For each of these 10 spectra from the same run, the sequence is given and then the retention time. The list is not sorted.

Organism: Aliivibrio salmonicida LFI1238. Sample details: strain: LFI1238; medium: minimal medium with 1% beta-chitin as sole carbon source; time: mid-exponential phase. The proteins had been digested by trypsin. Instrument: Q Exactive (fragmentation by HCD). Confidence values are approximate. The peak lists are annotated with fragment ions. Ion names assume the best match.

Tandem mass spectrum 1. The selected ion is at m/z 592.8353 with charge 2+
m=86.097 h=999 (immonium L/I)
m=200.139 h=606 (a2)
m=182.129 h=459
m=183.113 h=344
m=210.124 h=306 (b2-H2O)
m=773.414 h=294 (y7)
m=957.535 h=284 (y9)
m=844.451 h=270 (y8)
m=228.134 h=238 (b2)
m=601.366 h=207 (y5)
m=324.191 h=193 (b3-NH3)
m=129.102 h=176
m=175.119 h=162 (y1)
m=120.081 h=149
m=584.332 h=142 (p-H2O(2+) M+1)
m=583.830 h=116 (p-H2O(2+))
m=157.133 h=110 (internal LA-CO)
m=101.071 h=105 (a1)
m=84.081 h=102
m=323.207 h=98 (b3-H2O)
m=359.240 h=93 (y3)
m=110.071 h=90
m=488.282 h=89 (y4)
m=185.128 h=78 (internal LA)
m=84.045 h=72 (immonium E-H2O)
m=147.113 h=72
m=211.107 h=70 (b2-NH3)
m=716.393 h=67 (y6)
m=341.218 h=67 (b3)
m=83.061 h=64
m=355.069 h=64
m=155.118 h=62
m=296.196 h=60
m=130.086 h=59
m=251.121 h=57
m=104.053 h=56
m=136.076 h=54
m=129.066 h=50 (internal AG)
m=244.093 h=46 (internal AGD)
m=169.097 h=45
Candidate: QVLAGDIEALR, 0.99
Eluted at 32.2 min

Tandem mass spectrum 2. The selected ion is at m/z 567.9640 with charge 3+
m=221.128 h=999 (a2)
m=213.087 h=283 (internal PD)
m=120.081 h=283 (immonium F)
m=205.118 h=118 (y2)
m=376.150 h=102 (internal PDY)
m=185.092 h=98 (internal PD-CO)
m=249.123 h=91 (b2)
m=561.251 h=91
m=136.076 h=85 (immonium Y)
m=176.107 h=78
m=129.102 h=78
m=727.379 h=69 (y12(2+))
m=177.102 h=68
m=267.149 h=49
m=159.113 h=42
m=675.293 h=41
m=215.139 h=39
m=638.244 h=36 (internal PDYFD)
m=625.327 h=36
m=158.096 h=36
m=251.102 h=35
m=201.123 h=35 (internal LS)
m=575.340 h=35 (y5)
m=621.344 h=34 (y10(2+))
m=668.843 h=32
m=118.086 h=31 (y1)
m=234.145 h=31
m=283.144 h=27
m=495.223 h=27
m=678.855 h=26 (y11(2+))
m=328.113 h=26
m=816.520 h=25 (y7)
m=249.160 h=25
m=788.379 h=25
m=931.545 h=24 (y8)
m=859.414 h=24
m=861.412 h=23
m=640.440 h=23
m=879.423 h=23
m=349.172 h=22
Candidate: TFPDYFDKLKELSV, 0.99
Eluted at 50.5 min

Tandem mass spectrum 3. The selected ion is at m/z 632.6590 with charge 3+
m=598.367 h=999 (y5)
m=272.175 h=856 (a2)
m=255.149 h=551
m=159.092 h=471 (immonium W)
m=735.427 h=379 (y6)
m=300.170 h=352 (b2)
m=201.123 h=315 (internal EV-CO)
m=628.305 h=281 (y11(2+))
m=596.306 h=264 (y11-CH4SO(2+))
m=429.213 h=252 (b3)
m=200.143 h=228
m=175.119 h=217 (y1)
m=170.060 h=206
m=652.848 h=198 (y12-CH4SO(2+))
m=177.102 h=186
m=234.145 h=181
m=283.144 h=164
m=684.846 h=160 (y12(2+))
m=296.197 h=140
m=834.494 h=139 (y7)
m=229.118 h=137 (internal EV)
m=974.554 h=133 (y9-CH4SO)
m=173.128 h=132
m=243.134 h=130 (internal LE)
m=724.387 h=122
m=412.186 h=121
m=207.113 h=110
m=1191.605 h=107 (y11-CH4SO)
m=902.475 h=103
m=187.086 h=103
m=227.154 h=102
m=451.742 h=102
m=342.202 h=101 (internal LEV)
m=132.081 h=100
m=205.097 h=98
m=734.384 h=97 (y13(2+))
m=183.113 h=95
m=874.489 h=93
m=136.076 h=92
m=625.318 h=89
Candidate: WLEVLGC[Carbamidomethyl]GM[Oxidation]VHPNVLR, 0.99
Eluted at 39.0 min

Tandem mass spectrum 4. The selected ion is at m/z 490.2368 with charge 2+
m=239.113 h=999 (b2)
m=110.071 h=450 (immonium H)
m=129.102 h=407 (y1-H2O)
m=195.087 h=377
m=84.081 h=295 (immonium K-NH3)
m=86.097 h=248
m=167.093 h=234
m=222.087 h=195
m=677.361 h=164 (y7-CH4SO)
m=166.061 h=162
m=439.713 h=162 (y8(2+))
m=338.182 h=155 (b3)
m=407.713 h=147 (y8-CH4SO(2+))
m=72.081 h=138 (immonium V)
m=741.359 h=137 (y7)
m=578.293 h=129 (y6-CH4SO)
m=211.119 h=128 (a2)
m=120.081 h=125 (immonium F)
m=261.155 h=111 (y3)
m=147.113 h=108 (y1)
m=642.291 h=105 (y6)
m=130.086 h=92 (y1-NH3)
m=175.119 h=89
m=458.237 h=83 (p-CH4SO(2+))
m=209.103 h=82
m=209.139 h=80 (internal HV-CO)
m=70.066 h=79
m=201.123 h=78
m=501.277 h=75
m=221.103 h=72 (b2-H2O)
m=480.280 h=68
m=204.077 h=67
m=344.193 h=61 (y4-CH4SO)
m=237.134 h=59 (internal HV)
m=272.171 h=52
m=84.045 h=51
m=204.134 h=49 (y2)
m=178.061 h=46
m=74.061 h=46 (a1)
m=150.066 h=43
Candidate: THVSFM[Oxidation]GGK, 0.99
Eluted at 12.7 min

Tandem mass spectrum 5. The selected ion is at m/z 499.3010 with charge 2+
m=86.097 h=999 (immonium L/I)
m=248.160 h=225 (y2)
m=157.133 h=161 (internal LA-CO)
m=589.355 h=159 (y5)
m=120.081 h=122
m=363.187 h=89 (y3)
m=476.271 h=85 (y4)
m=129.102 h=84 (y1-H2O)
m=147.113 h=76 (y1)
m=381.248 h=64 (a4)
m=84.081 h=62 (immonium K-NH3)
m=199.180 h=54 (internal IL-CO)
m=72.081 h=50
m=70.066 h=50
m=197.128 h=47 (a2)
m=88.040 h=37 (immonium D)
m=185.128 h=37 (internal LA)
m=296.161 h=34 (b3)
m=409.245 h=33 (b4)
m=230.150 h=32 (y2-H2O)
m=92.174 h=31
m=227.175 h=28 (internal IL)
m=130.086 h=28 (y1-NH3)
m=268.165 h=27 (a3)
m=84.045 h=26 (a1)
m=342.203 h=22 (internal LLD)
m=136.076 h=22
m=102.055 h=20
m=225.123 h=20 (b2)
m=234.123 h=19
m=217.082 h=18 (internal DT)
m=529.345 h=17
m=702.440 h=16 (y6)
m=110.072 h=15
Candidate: [Gln->pyro-Glu]-QLAILLDTK, 0.99
Eluted at 61.8 min

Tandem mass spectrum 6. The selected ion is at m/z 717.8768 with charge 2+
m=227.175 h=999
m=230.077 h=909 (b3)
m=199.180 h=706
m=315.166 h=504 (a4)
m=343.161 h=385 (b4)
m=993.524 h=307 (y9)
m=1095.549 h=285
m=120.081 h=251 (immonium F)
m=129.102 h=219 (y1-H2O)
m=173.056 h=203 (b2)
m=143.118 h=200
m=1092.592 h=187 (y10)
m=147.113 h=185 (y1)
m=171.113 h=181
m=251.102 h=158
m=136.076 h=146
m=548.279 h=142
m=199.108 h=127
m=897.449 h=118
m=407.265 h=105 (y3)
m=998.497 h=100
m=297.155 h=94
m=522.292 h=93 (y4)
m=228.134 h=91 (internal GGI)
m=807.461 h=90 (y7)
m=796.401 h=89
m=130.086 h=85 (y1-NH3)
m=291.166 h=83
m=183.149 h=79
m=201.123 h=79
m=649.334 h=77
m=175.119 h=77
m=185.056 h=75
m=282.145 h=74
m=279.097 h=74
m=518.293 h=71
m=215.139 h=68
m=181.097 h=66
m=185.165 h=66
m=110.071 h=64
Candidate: DGGIVGEATLDFIK, 0.99
Further peaks fit a co-eluting peptide: LLIPTTFMNLSGK (2+, m/z 717.90): b2 227.175, y3 291.166, y5 518.293, y6 649.334, y7 796.401, y8 897.449, y9 998.497, y10 1095.549
Eluted at 52.7 min

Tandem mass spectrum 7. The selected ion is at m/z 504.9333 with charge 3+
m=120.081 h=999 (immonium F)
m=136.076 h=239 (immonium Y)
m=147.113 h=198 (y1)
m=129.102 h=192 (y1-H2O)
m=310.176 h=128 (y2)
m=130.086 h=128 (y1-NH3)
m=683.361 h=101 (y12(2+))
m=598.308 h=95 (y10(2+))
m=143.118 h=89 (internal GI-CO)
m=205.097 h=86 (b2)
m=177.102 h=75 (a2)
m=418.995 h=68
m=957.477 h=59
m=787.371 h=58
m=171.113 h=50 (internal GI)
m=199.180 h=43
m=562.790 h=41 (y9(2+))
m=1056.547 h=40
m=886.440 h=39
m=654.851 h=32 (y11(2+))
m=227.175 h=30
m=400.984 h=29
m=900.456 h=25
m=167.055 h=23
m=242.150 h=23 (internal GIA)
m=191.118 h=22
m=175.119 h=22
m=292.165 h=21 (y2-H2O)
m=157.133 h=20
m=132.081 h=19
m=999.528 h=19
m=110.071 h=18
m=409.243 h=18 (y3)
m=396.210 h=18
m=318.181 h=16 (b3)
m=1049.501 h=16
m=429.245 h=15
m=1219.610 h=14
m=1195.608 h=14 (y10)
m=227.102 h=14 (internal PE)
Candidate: FGIAFDRAPEVYK, 0.99
Eluted at 32.8 min

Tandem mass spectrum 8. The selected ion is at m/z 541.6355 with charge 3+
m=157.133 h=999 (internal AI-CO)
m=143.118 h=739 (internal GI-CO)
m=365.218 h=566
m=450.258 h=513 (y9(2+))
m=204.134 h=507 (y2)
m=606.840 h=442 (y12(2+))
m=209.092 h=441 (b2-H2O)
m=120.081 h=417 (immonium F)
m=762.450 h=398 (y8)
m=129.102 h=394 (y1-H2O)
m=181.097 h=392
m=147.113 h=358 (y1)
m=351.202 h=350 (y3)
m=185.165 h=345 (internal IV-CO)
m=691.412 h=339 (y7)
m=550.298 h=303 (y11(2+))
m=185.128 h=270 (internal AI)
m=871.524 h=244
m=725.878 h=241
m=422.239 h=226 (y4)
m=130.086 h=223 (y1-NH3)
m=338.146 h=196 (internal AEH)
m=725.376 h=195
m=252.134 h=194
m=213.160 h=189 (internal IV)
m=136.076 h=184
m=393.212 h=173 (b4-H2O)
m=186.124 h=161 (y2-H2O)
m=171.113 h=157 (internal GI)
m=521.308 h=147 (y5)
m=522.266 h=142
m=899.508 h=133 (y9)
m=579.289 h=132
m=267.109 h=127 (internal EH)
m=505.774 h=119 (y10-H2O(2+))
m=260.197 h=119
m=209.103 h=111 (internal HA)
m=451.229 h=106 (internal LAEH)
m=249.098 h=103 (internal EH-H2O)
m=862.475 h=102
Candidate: EPAILAEHAGIVAFGK, 0.99
Eluted at 35.7 min

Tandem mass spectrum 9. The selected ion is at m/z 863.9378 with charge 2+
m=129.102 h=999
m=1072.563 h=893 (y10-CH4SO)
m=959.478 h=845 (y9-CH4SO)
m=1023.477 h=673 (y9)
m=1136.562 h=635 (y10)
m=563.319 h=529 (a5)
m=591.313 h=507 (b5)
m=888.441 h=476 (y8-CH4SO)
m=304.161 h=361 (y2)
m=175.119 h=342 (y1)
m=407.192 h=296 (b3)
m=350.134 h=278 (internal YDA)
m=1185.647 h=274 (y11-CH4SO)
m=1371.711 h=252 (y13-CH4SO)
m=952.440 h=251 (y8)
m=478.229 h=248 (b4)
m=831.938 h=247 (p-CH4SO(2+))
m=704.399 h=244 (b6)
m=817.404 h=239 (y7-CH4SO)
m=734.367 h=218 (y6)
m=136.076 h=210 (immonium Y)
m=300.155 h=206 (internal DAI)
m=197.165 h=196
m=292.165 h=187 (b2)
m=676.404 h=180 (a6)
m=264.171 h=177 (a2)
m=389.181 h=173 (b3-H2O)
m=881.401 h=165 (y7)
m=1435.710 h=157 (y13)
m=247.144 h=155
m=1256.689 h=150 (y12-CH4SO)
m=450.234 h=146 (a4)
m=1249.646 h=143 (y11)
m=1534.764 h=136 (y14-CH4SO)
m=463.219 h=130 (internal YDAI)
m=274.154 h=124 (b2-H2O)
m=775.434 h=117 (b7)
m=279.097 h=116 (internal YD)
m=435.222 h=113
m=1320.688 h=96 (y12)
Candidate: KYDAIIAAM[Oxidation]SITEER, 0.99
Eluted at 29.2 min

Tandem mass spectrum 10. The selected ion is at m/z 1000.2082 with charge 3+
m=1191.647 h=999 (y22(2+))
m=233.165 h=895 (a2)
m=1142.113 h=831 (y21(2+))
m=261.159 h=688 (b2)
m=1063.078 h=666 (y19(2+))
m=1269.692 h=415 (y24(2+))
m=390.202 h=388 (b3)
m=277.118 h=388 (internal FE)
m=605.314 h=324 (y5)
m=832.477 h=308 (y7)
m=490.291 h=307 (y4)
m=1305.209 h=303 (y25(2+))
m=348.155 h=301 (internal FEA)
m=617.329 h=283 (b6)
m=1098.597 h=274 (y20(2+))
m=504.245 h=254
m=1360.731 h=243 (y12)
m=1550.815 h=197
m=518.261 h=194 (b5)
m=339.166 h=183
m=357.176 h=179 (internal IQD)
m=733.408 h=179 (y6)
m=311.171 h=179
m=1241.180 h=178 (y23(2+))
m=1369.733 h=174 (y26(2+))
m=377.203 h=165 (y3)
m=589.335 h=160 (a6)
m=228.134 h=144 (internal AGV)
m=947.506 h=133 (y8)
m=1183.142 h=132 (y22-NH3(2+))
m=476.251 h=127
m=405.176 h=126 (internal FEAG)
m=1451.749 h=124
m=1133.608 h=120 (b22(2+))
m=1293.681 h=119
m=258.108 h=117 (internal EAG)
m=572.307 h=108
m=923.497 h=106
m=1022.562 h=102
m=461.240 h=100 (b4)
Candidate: IFEAGVVSAPVTVRPDATIQDVKDLTEK, 0.99
Eluted at 44.5 min